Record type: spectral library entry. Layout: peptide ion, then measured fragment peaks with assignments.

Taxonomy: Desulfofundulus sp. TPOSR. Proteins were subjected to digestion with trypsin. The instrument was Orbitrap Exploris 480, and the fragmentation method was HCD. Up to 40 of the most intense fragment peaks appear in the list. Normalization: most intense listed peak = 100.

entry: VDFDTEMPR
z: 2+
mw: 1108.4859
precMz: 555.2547
mz: [120.081,129.103,136.077,169.098,175.120,187.108,201.124,215.103,215.140,235.109,243.135,247.113,255.146,263.104,271.184,272.173,283.146,368.715,377.224,403.213,407.228,433.766,439.199,455.755,532.258,541.363,545.823,633.305,676.852,716.396,730.322,736.413,748.334,753.444,813.449,877.390,895.403,910.497,992.402,1010.428]
intensity: [60,17,10,12,9,27,5,28,17,10,22,6,10,10,28,19,6,6,20,16,15,10,8,100,17,11,20,59,5,6,7,11,59,24,25,6,65,11,6,56]
annotation: ["F immonium",null,null,null,"y1","a2",null,"b2",null,"int(DF-CO)",null,null,"y2-NH3","int(DF)",null,"y2",null,null,null,"y3",null,null,"y7-H2O 2+",null,"y4",null,null,"y5",null,null,"y6-H2O",null,"y6",null,null,"y7-H2O","y7",null,null,"y8"]
Chance of being right: 0.99

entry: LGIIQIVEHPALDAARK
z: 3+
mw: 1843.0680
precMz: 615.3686
mz: [110.072,129.103,132.103,136.076,143.119,171.114,199.182,239.177,242.152,284.198,295.167,355.237,366.180,369.290,421.252,445.289,468.255,489.780,549.787,554.302,603.838,651.857,660.377,713.400,715.403,715.898,720.410,724.408,744.446,780.952,841.495,866.009,920.528,935.501,978.554,987.451,1107.600,1108.590,1206.671,1207.657]
intensity: [19,13,8,22,9,18,14,9,31,47,12,14,10,11,16,19,9,21,10,12,33,10,66,10,26,57,9,59,9,72,100,32,9,17,21,9,19,11,16,9]
annotation: ["H immonium","y1-H2O",null,null,"a2","b2",null,null,"int(IQ)","b3",null,"int(IIQ)","int(VEH)",null,"y8 2+","y4",null,"y9 2+",null,"y10 2+","y11 2+",null,"y12 2+",null,"y13-H2O 2+","y13-NH3 2+",null,"y13 2+","y7","y14 2+","y8","y16 2+",null,null,"y9",null,"y10",null,"y11",null]
Chance of being right: 0.99

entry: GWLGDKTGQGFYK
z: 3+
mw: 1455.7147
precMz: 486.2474
mz: [102.056,120.081,129.103,132.082,136.076,143.119,147.114,175.088,187.088,216.114,244.109,292.167,310.177,326.174,335.177,454.270,464.749,476.740,477.242,498.241,514.261,537.306,542.272,550.775,555.317,575.309,603.302,607.317,608.294,609.277,626.299,671.354,699.353,702.388,720.300,737.334,755.345,768.412,800.394,831.435]
intensity: [27,100,80,30,24,14,12,6,17,37,48,14,11,7,16,9,12,21,22,19,6,13,6,33,49,7,12,43,9,15,11,8,18,30,10,9,7,7,23,8]
annotation: [null,"F immonium","y1-H2O",null,"Y immonium",null,"y1",null,null,"a2","b2","y2-H2O","y2",null,null,null,"y8 2+",null,null,null,"y4",null,null,"y10 2+",null,null,null,"y11 2+",null,null,null,null,"y6",null,null,null,null,null,"y7",null]
Chance of being right: 0.99